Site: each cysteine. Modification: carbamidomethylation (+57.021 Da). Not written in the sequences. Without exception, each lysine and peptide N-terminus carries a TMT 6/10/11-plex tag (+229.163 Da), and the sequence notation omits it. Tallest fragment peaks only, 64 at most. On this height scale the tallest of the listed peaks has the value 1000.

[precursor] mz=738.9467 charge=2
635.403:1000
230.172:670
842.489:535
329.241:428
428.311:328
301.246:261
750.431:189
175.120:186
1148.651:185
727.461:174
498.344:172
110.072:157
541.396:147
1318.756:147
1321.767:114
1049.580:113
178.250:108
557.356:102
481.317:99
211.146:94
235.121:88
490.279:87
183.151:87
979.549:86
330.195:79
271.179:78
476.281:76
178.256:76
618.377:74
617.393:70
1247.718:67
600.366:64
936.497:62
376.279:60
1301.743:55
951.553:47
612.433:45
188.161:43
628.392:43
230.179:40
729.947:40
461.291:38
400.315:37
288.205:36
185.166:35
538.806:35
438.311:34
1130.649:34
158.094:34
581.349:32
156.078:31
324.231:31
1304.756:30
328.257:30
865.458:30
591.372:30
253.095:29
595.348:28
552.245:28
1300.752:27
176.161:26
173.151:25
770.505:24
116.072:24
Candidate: VVIADDHPLLR [99%]
Chemical formula: C64[13C]4H114N17[15N]O18; Precursor error: +8.5 ppm; Protein: Stage 0 sporulation protein A homolog (Dhaf_2789, B8FX94); Taxon: Desulfitobacterium hafniense; Measured neutral mass: 1475.879 Da
Fragment assignments: H immonium = 110.072, y1-NH3 = 158.094, y1 = 175.120, internal PL-CO = 183.151, internal PL = 211.146, whole tag = 230.172, internal HP = 235.121, internal DH = 253.095, y2-NH3 = 271.179, y2 = 288.205, a1 = 301.246, internal PLL = 324.231, b1 = 329.241, a2 = 400.315, b2 = 428.311, internal HPLL = 461.291, y4-NH3 = 481.317, b7^2+ = 490.279, y4 = 498.344, b8^2+ = 538.806, b3 = 541.396, b9^2+ = 595.348, b4 = 612.433, y5-NH3 = 618.377, y5 = 635.403, b5 = 727.461, p-H2O^2+ = 729.947, y6 = 750.431, b6 = 842.489, y7 = 865.458, y8 = 936.497, a7 = 951.553, b7 = 979.549, y9 = 1049.580, y10-H2O = 1130.649, y10 = 1148.651

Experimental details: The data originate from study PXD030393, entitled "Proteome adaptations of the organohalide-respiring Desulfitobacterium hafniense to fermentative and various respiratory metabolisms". The origin of the sample is Desulfitobacterium hafniense DCB-2. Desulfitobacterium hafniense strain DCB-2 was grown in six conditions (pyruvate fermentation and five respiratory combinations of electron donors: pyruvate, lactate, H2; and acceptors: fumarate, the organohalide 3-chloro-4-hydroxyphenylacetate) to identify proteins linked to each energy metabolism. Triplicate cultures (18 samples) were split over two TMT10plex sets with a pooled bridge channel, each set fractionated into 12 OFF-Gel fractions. Conditions of this sample: strain: DCB-2; material: cells; extract: OFF-Gel peptide fraction; fraction: 05. The enzyme used for digestion was trypsin. Instrument = Orbitrap Fusion Lumos; fragmentation = HCD.